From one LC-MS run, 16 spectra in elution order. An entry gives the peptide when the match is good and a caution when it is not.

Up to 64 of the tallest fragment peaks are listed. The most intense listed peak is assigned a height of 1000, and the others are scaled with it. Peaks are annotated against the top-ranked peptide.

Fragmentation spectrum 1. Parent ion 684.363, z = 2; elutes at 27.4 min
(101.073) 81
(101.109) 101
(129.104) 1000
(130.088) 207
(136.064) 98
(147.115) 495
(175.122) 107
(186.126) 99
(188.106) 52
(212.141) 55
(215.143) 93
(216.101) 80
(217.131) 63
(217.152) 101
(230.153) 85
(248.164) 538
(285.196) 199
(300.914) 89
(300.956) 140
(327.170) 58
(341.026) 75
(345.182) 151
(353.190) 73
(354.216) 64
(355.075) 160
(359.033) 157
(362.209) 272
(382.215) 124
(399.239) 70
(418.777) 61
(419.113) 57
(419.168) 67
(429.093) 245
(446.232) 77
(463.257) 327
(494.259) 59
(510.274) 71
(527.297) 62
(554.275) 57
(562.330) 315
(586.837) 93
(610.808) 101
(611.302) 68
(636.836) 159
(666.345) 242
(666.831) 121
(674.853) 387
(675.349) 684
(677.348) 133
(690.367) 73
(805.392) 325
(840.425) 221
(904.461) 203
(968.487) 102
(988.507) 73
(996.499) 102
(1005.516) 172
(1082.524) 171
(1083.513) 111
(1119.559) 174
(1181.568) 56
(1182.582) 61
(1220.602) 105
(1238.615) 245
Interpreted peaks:
m/z 129.104: y1-H2O
m/z 675.349: parent-NH3 2+
m/z 248.164: y2
m/z 147.115: y1
m/z 674.853: parent-H2O 2+
m/z 463.257: y4
m/z 805.392: b7
m/z 562.330: y5
m/z 362.209: y3
m/z 1238.615: y11
m/z 840.425: y7
m/z 130.088: y1-NH3
m/z 904.461: b8
m/z 285.196: b3
m/z 1119.559: b10
m/z 1005.516: b9
m/z 1082.524: y9
m/z 345.182: y3-NH3
m/z 677.348: y6
m/z 382.215: b4-NH3
m/z 1220.602: b11
m/z 968.487: y8
m/z 610.808: b11 2+
m/z 101.109: a1
m/z 186.126: b2
m/z 230.153: y2-H2O
m/z 101.073: imm(Q)
m/z 216.101: int TN
m/z 446.232: y4-NH3
m/z 690.367: b6
m/z 510.274: b5-NH3
m/z 399.239: b4
m/z 611.302: y11-NH3 2+
m/z 527.297: b5
m/z 494.259: b9-H2O 2+
m/z 188.106: int TN-CO
Proposed peptide: KGVNQYDVTNTK selected as M+1, 99%

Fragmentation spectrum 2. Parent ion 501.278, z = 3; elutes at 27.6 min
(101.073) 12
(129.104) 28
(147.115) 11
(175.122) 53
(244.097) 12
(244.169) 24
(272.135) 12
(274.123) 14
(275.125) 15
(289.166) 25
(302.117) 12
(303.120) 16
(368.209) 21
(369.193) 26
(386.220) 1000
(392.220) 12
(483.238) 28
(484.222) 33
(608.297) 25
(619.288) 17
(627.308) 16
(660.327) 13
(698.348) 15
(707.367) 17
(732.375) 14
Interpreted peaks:
m/z 608.297: y6
m/z 707.367: y7
m/z 392.220: y4
m/z 147.115: y1
Proposed peptide: KQPLQAQVTDSGTK selected as M+1, 65%

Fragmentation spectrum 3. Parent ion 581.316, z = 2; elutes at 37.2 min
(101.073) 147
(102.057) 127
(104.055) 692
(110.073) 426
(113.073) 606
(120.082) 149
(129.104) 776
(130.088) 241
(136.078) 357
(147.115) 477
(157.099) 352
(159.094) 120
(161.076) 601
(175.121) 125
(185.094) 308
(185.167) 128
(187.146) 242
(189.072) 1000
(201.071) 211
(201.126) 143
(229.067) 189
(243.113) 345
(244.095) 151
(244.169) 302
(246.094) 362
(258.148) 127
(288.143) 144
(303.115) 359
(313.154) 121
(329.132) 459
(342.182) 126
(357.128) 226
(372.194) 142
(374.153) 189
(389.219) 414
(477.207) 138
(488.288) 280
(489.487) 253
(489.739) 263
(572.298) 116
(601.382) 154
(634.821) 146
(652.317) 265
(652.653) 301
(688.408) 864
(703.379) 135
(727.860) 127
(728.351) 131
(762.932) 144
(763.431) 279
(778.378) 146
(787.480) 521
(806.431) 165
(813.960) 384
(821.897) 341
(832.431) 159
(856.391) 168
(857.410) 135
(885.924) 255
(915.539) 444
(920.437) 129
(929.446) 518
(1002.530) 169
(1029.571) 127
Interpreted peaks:
m/z 688.408: y6
m/z 129.104: y1-H2O
m/z 104.055: imm(M)
m/z 787.480: y7
m/z 147.115: y1
m/z 915.539: y9
m/z 389.219: y3
m/z 246.094: b2
m/z 303.115: b3
m/z 243.113: int NGA
m/z 488.288: y4
m/z 130.088: y1-NH3
m/z 357.128: b4-NH3
m/z 229.067: b2-NH3
m/z 374.153: b4
m/z 601.382: y5
m/z 101.073: imm(Q)
m/z 372.194: y3-NH3
m/z 258.148: y2-NH3
m/z 1029.571: y10
m/z 342.182: int VNQ
m/z 572.298: parent-NH3 2+
Proposed peptide: MNGAVSLVNQK selected as M+1, 99%

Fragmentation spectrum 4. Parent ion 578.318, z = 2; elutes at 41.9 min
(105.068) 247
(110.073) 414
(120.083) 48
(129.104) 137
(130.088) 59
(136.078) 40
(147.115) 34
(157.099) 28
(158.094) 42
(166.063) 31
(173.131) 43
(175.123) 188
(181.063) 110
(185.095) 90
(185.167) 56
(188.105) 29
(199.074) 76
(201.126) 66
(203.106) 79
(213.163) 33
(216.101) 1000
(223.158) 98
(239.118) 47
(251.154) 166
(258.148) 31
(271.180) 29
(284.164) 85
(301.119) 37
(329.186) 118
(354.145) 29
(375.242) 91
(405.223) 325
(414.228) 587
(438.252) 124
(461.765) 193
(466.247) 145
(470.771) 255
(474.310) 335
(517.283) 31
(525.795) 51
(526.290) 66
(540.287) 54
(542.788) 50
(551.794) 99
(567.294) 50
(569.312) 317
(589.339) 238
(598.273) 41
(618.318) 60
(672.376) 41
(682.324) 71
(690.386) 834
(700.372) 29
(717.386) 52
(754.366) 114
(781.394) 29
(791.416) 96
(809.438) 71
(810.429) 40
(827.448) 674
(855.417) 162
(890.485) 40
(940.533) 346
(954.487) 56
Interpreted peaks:
m/z 216.101: b2
m/z 690.386: y6
m/z 827.448: y7
m/z 414.228: y7 2+
m/z 110.073: imm(H)
m/z 940.533: y8
m/z 474.310: y4
m/z 405.223: y7-H2O 2+
m/z 569.312: parent-H2O 2+
m/z 470.771: y8 2+
m/z 589.339: y5
m/z 461.765: y8-H2O 2+
m/z 175.123: y1
m/z 251.154: int LH
m/z 466.247: b4
m/z 438.252: a4
m/z 329.186: b3
m/z 223.158: int LH-CO
m/z 375.242: y3
m/z 199.074: b2-NH3
m/z 809.438: y7-H2O
m/z 682.324: b6
m/z 201.126: int SL
m/z 526.290: y9-NH3 2+
m/z 525.795: y9-H2O 2+
m/z 567.294: b5
m/z 239.118: int HT
m/z 173.131: int SL-CO
m/z 158.094: y1-NH3
m/z 672.376: y6-H2O
m/z 810.429: y7-NH3
m/z 354.145: int HTD
m/z 781.394: b7
m/z 188.105: a2
m/z 271.180: y2-NH3
Proposed peptide: SQLHTDVSLR, 99%

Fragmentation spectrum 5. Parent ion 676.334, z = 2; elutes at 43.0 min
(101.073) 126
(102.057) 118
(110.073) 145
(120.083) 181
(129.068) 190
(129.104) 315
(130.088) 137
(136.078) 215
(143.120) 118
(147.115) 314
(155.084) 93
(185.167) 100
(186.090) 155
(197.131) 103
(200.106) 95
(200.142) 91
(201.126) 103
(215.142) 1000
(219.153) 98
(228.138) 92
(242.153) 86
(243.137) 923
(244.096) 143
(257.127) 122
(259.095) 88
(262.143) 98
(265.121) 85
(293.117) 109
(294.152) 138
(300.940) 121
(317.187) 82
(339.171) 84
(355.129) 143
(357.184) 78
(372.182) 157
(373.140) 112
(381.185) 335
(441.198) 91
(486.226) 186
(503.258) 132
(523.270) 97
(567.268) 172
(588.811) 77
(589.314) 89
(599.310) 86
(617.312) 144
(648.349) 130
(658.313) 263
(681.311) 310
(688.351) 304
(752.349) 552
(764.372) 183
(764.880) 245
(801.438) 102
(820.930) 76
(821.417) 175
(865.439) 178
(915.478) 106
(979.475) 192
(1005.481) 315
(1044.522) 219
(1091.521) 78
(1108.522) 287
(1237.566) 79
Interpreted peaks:
m/z 215.142: a2
m/z 243.137: b2
m/z 752.349: y6
m/z 381.185: y3
m/z 129.104: y1-H2O
m/z 147.115: y1
m/z 681.311: y5
m/z 688.351: y6-CH4SO
m/z 1108.522: y9
m/z 1044.522: y9-CH4SO
m/z 979.475: y8
m/z 486.226: b4
m/z 865.439: y7
m/z 567.268: y4
m/z 372.182: b3
m/z 186.090: int AN
m/z 617.312: y5-CH4SO
m/z 244.096: int EN
m/z 355.129: int EEN-H2O
m/z 294.152: y2
m/z 130.088: y1-NH3
m/z 102.057: imm(E)
m/z 373.140: int EEN
m/z 915.478: y8-CH4SO
m/z 801.438: y7-CH4SO
m/z 228.138: int NL
m/z 200.142: int NL-CO
m/z 259.095: int EE
m/z 599.310: b5
m/z 339.171: int ENL-H2O
m/z 317.187: y3-CH4SO
m/z 1237.566: y10
m/z 357.184: int ENL
Proposed peptide: IEENLANWSM(+15.99)K selected as M+1, 99%

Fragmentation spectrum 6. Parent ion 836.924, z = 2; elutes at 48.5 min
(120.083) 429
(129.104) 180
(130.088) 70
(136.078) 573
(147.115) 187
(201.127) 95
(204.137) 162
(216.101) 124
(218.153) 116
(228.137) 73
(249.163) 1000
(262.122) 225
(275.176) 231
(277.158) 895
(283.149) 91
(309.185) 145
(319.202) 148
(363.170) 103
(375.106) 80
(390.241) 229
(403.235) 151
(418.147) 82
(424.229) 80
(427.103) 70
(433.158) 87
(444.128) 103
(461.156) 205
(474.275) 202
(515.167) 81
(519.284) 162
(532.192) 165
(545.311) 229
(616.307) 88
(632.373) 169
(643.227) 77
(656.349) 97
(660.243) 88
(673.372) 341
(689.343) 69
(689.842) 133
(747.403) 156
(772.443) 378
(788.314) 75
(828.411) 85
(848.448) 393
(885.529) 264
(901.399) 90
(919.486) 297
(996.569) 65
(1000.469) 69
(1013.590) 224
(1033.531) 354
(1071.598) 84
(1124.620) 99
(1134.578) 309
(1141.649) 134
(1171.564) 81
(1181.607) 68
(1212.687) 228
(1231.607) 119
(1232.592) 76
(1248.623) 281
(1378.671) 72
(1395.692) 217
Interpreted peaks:
m/z 249.163: a2
m/z 277.158: b2
m/z 136.078: imm(Y)
m/z 120.083: imm(F)
m/z 848.448: y8
m/z 1033.531: y10
m/z 1134.578: y11
m/z 919.486: y9
m/z 1248.623: y12
m/z 390.241: y4
m/z 262.122: int FN
m/z 1395.692: y13
m/z 147.115: y1
m/z 129.104: y1-H2O
m/z 632.373: y6
m/z 519.284: y5
m/z 747.403: y7
m/z 319.202: y3
m/z 689.842: y13-NH3 2+
m/z 216.101: int NT
m/z 1231.607: y12-NH3
m/z 218.153: y2
m/z 363.170: int FNT
m/z 201.127: y2-NH3
m/z 616.307: y12-NH3 2+
m/z 424.229: b3
m/z 1378.671: y13-NH3
m/z 130.088: y1-NH3
m/z 689.343: y13-H2O 2+
Proposed peptide: LYFNTNATDLEATAK selected as M+1, 99%

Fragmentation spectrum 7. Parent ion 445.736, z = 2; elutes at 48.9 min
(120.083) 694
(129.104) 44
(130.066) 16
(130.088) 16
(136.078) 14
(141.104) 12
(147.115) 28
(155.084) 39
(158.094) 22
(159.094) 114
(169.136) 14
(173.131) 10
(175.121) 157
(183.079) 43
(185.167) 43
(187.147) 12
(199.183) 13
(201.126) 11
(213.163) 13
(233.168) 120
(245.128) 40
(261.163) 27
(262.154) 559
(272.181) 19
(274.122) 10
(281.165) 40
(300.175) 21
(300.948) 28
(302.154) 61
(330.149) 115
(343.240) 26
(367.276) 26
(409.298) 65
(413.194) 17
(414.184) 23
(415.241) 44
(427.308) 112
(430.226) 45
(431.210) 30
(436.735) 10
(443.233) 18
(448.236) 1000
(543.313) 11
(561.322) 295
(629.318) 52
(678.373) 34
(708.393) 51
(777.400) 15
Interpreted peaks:
m/z 448.236: y3
m/z 120.083: imm(F)
m/z 262.154: y2
m/z 561.322: y4
m/z 175.121: y1
m/z 233.168: int FL-CO
m/z 330.149: b3
m/z 159.094: imm(W)
m/z 302.154: a3
m/z 629.318: b5
m/z 708.393: y5
m/z 430.226: y3-H2O
m/z 415.241: a4
m/z 183.079: b2
m/z 245.128: y2-NH3
m/z 281.165: y4 2+
m/z 155.084: a2
m/z 431.210: y3-NH3
m/z 261.163: int FL
m/z 158.094: y1-NH3
m/z 300.175: int LW
m/z 272.181: int LW-CO
m/z 443.233: b4
m/z 543.313: y4-H2O
m/z 274.122: int WS
Proposed peptide: (-18.01)-EAFLWSR, 75%

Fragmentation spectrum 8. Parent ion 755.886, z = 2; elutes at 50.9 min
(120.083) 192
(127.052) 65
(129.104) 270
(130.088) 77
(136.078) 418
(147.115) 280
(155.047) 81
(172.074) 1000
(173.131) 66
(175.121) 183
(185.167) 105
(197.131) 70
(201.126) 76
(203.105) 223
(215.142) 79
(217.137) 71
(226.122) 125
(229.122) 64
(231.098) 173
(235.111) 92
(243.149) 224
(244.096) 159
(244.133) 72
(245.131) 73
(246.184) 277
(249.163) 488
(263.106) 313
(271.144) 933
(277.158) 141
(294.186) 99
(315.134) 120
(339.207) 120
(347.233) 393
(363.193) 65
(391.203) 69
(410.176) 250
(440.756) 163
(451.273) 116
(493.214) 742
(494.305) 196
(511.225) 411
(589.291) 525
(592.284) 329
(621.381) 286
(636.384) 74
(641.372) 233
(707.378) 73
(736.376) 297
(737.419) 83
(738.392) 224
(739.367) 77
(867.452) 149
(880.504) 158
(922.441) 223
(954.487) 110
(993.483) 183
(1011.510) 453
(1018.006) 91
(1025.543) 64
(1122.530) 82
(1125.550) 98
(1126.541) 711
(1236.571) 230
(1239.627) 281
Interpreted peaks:
m/z 172.074: b2
m/z 271.144: b3
m/z 1126.541: y10
m/z 1011.510: y9
m/z 136.078: imm(Y)
m/z 621.381: y5
m/z 1239.627: y11
m/z 243.149: a3
m/z 175.121: y1
m/z 867.452: y7
m/z 451.273: y3
m/z 954.487: y8
m/z 155.047: b2-NH3
Proposed peptide: GNVIDGSMN(+0.98)GIYLR selected as M+1, 50%

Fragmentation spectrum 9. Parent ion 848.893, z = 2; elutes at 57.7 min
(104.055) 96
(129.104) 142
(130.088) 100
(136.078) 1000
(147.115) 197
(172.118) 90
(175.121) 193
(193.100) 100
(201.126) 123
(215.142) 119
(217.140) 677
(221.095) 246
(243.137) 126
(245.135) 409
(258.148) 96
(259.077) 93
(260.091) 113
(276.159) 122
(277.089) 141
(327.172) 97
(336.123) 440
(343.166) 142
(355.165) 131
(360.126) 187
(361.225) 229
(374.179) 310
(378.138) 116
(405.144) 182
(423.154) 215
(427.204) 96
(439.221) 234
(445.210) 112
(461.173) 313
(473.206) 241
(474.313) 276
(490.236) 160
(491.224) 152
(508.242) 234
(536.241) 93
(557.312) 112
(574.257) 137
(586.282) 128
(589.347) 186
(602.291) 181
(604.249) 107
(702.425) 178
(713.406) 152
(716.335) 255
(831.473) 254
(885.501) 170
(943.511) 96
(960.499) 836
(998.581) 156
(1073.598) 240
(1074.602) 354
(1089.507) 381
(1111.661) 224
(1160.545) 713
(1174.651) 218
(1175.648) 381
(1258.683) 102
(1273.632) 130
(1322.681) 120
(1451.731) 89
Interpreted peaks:
m/z 136.078: imm(Y)
m/z 1160.545: y9
m/z 336.123: b3
m/z 1089.507: y8
m/z 374.179: int EIM
m/z 716.335: y5
m/z 221.095: b2
m/z 439.221: y3
m/z 423.154: b4
m/z 147.115: y1
m/z 405.144: b4-H2O
m/z 602.291: y4
m/z 129.104: y1-H2O
m/z 1273.632: y10
m/z 276.159: y2
m/z 260.091: int GDS
m/z 193.100: a2
m/z 130.088: y1-NH3
m/z 104.055: imm(M)
m/z 258.148: y2-H2O
m/z 536.241: b5
Proposed peptide: YGDSLAEIMNYYEK selected as M+1, 99%

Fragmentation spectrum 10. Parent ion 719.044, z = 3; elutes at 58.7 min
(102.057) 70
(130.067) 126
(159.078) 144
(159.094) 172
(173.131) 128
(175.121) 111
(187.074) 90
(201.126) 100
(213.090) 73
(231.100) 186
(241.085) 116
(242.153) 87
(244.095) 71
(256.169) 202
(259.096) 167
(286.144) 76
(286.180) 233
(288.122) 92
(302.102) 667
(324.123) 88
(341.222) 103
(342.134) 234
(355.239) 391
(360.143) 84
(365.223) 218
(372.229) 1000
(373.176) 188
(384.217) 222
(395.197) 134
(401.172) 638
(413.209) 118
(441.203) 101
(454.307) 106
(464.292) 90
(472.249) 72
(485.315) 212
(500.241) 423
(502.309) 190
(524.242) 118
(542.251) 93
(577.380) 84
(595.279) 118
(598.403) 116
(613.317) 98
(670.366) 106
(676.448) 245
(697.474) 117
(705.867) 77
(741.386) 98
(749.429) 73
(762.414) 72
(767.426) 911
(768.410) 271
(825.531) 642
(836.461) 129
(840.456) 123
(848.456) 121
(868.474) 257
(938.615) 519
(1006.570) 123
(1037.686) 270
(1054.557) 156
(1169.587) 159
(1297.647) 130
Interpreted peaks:
m/z 767.426: y7
m/z 355.239: int LIQ
m/z 868.474: y8
m/z 342.134: b3-H2O
m/z 286.180: int TAL
m/z 384.217: y7 2+
m/z 231.100: a2
m/z 159.094: imm(W)
m/z 259.096: b2
m/z 1169.587: y10
m/z 1054.557: y9
m/z 1297.647: y11
m/z 848.456: y15 2+
m/z 241.085: b2-H2O
m/z 175.121: y1
m/z 670.366: y6
m/z 441.203: b4-H2O
m/z 542.251: b5-H2O
m/z 360.143: b3
m/z 705.867: y12 2+
m/z 286.144: int TPS
m/z 762.414: y13 2+
m/z 102.057: a1
Proposed peptide: EETVTALIQDWTPSGTLHR selected as M+1, 99%

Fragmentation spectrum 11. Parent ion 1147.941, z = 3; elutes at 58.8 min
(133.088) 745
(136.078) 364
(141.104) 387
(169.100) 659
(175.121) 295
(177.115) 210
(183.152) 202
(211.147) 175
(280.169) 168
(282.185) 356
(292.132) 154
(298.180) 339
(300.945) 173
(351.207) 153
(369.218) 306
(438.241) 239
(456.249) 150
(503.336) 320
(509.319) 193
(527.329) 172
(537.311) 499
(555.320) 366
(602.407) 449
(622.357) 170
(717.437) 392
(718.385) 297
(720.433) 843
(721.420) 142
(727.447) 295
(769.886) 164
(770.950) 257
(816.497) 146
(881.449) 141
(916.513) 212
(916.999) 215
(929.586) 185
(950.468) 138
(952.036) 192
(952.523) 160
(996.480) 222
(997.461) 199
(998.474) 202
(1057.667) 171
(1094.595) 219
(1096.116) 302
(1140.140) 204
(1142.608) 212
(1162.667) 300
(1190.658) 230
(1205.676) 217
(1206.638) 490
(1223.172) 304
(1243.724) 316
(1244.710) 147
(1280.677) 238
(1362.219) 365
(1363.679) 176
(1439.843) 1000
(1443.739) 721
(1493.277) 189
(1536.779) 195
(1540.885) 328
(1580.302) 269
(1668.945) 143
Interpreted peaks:
m/z 1439.843: y13
m/z 720.433: y13 2+
m/z 1443.739: y26 2+
m/z 169.100: b2
m/z 537.311: b6-H2O
m/z 602.407: y5
m/z 717.437: y6
m/z 141.104: a2
m/z 555.320: b6
m/z 1362.219: y25 2+
m/z 136.078: imm(Y)
m/z 282.185: b3
m/z 298.180: int PIS
m/z 1540.885: y14
m/z 503.336: y4
m/z 1243.724: y11
m/z 369.218: b4
m/z 1223.172: y23 2+
m/z 718.385: b7
m/z 175.121: y1
m/z 1580.302: y29 2+
m/z 770.950: y14 2+
m/z 438.241: b5-H2O
m/z 1280.677: y24 2+
m/z 996.480: b9
m/z 1094.595: y20 2+
m/z 916.513: y16 2+
m/z 1142.608: y21-NH3 2+
m/z 183.152: int PI-CO
m/z 1536.779: y28 2+
m/z 952.036: y17 2+
m/z 1493.277: y27 2+
m/z 929.586: y8
m/z 211.147: int PI
m/z 527.329: a6
m/z 1057.667: y9
m/z 622.357: y11 2+
m/z 280.169: int PIS-H2O
m/z 292.132: int YQ
m/z 351.207: b4-H2O
m/z 456.249: b5
m/z 816.497: y7
m/z 1668.945: y15
m/z 881.449: b8
Proposed peptide: APISSVYYDGSLGEVAYQTPVGEQLVDVSLKR selected as M+1, 99%

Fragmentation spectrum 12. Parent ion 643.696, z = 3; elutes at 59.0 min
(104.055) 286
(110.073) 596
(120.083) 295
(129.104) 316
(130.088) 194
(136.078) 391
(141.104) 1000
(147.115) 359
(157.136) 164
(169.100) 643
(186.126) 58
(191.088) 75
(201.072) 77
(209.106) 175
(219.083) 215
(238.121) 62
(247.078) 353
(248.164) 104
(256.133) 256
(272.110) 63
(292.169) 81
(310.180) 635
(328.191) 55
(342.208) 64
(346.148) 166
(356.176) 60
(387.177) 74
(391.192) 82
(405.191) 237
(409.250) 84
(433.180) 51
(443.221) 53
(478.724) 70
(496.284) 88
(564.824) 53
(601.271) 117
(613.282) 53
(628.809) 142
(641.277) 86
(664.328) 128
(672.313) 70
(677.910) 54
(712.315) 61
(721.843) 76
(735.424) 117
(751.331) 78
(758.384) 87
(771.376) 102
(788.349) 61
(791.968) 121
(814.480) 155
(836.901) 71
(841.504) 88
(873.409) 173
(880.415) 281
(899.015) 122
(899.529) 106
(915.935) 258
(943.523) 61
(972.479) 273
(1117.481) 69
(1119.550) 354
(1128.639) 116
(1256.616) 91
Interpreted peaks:
m/z 147.115: y1
m/z 247.078: b2
m/z 129.104: y1-H2O
m/z 104.055: imm(M)
m/z 219.083: a2
m/z 130.088: y1-NH3
m/z 346.148: b3
m/z 814.480: y7
m/z 899.015: y16 2+
m/z 791.968: y14 2+
m/z 735.424: y13 2+
m/z 1128.639: y10
m/z 248.164: y2
m/z 841.504: y15 2+
m/z 342.208: int IDL
m/z 943.523: y8
m/z 328.191: int DVI
m/z 677.910: y12 2+
m/z 443.221: int DVID
m/z 564.824: y10 2+
Proposed peptide: MDVIDLIGKEPENLITK selected as M+1, 99%

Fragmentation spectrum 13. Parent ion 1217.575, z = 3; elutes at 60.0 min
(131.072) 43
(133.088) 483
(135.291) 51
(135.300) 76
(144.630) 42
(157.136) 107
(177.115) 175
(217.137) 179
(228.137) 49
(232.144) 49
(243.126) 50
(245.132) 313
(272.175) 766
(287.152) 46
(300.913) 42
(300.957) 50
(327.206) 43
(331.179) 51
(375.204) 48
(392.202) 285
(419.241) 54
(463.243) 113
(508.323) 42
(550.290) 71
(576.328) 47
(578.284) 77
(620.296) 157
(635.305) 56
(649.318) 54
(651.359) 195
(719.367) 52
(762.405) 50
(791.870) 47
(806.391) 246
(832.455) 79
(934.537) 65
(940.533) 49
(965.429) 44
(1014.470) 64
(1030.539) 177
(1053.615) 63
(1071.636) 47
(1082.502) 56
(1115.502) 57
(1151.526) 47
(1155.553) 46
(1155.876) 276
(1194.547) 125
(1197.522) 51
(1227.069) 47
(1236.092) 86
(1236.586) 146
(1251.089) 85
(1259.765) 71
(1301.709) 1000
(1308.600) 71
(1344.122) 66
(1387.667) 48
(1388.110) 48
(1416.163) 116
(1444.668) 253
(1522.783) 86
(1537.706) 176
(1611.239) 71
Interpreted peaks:
m/z 1444.668: y28 2+
m/z 806.391: y7
m/z 1537.706: y29 2+
m/z 1194.547: y22 2+
m/z 1416.163: y27 2+
m/z 157.136: a2
m/z 1251.089: y23 2+
m/z 1308.600: y24 2+
m/z 1611.239: y30 2+
m/z 1344.122: y25 2+
m/z 1014.470: y18 2+
m/z 1115.502: y20 2+
m/z 1082.502: y9
m/z 1197.522: y10
m/z 762.405: b6
m/z 232.144: y2
m/z 576.328: b5
m/z 1227.069: b24 2+
m/z 791.870: y14 2+
Proposed peptide: AIPFFWGGSADLSASN(+0.98)NTMVAGEKDFEPGQYEGR selected as M+1, 80%; or AIPFFWGGSADLSASNN(+0.98)TMVAGEKDFEPGQYEGR selected as M+1, 10%

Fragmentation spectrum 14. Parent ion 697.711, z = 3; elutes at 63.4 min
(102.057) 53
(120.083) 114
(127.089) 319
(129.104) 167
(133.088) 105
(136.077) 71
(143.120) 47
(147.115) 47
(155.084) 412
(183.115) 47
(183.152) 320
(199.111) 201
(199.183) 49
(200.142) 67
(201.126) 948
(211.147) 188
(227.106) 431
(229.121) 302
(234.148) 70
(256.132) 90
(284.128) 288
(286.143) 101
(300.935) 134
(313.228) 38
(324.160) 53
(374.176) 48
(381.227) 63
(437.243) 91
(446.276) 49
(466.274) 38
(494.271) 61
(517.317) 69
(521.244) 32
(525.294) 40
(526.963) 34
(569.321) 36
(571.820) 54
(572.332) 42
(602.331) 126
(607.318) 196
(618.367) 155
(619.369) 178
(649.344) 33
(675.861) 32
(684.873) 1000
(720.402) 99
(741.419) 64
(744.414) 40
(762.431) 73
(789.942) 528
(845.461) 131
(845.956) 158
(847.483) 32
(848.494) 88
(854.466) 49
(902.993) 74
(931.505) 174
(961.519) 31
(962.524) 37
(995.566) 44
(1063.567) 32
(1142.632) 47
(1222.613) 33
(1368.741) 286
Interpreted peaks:
m/z 684.873: y11 2+
m/z 201.126: a2
m/z 789.942: y13 2+
m/z 227.106: int PE
m/z 155.084: int GP
m/z 183.152: int PI-CO
m/z 127.089: int GP-CO
m/z 229.121: b2
m/z 284.128: int GPE
m/z 1368.741: y11
m/z 199.111: int PE-CO
m/z 607.318: y5
m/z 211.147: int PI
m/z 931.505: y16 2+
m/z 129.104: y1-H2O
m/z 845.956: y14-NH3 2+
m/z 845.461: y14-H2O 2+
m/z 602.331: y15 3+
m/z 120.083: imm(F)
m/z 286.143: b3
m/z 720.402: y6
m/z 437.243: int PEPI
m/z 848.494: y7
m/z 902.993: y15 2+
m/z 762.431: int PEFFKL
m/z 234.148: y2
m/z 741.419: y12 2+
m/z 571.820: y9 2+
m/z 102.057: imm(E)
m/z 324.160: int PEP
m/z 854.466: y14 2+
m/z 374.176: int PEF
m/z 147.115: y1
m/z 1142.632: y9
m/z 995.566: y8
m/z 649.344: int PEFFK
m/z 675.861: y11-H2O 2+
m/z 521.244: int PEFF
Proposed peptide: DLGPEPIPEFFKLPEFSK selected as M+1, 99%

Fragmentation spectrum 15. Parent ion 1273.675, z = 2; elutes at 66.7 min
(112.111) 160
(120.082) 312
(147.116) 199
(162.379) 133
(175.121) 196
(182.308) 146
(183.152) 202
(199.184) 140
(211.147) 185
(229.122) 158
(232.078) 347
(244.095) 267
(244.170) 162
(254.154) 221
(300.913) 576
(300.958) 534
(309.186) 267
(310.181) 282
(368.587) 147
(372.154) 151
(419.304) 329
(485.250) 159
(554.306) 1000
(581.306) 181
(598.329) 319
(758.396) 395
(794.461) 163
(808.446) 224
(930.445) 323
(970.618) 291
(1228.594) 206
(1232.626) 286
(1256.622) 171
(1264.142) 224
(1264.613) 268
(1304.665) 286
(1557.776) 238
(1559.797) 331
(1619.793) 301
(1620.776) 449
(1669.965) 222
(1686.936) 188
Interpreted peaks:
m/z 554.306: y4
m/z 758.396: y6
m/z 930.445: y8
m/z 598.329: b5
m/z 120.082: imm(F)
m/z 1619.793: y14
m/z 310.181: y2
m/z 1264.142: parent-NH3 2+
m/z 147.116: y1
m/z 581.306: b5-NH3
m/z 794.461: b7-H2O
m/z 199.184: a2
Proposed peptide: LLENQLTILENGYLGDGFPFYK selected as M+2, 65%; or LLENQLTILEN(+0.98)GYLGDGFPFYK selected as M+1, 20%
Either deamidation, or the instrument picked a heavier isotope.

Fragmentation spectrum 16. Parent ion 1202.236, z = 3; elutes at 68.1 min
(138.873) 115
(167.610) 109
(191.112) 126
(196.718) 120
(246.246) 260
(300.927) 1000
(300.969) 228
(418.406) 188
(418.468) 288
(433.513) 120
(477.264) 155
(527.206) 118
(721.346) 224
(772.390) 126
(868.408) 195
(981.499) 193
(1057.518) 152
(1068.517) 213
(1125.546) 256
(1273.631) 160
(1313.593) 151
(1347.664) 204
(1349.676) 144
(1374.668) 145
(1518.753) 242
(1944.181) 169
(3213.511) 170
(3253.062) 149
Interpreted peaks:
m/z 1125.546: y10
m/z 721.346: y6
m/z 1068.517: y9
m/z 868.408: y7
m/z 981.499: y8
m/z 477.264: y4
m/z 527.206: b6-H2O
Proposed peptide: AAAN(+0.98)ESFGYNTDAIVSSDIVGM(+15.99)TFGSLFDETQTK selected as M+1, 40%; or AAANESFGYNTDAIVSSDIVGM(+15.99)TFGSLFDETQTK selected as M+2, 10%; or AAANESFGYN(+0.98)TDAIVSSDIVGM(+15.99)TFGSLFDETQTK selected as M+1, 5%
Either deamidation, or the instrument picked a heavier isotope.

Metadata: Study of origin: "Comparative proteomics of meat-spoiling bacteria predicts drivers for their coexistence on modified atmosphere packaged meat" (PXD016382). Protein cleavage by trypsin. Instrument: Q Exactive HF-X; fragmentation: HCD.